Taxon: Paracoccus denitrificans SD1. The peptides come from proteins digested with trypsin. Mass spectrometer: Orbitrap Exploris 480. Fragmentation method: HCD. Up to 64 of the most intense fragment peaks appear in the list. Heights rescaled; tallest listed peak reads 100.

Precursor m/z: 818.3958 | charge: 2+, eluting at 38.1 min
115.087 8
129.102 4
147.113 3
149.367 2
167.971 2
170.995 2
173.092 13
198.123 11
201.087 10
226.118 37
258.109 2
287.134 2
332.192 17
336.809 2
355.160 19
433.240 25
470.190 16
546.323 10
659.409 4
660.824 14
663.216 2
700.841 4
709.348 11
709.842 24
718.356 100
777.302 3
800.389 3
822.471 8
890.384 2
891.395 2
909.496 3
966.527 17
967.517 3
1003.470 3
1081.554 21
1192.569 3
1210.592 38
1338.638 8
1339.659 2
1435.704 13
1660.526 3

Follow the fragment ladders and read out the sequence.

The precursor appears at m/z 818.3958 with charge 2+; its neutral mass is 1634.777 Da.

y series, read from the C-terminus, starting from water plus a proton (19.018):
y1 147.113: +128.095 = K
y3 332.192: +185.079 = a mass that would fit A + N, or G + Q
y4 433.240: +101.048 = T
y5 546.323: +113.083 = L/I
y6 659.409: +113.086 = L/I
y7 822.471: +163.062 = Y
y8 909.496: +87.025 = S
y9 966.527: +57.031 = G
y10 1081.554: +115.027 = D
y11 1210.592: +129.038 = E
y13 1435.704: +225.112 = a mass that would fit P + Q
Going from the last y ion to the whole peptide (MH+): 200.08 = a mass that would fit A + E, or C + P

Reading, N- to C-terminus: [gap 200.08][gap 225.112]EDGSYLLT[gap 185.079]K (unresolved stretches are given as masses). Each L may be isoleucine.

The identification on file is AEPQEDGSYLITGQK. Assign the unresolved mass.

200.08 Da is AE, whose residues add up to 200.080.
225.112 Da is PQ, whose residues add up to 225.111.
185.079 Da is GQ, whose residues add up to 185.080.
The whole peptide comes to 1634.779 Da, against 1634.777 measured.

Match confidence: almost certain
Assigned peaks:
y1-H2O+: 129.102
y1+: 147.113
a2+: 173.092
int PQ-CO: 198.123
b2+: 201.087
int PQ: 226.118
int QE: 258.109
int TGQ: 287.134
y3+: 332.192
int EPQ: 355.160
y4+: 433.240
int PQED: 470.190
y5+: 546.323
y6+: 659.409
y12-H2O++: 660.824
y13-H2O++: 709.348
y13-NH3++: 709.842
y13++: 718.356
y7+: 822.471
y8+: 909.496
y9+: 966.527
y10+: 1081.554
y11+: 1210.592
y13+: 1435.704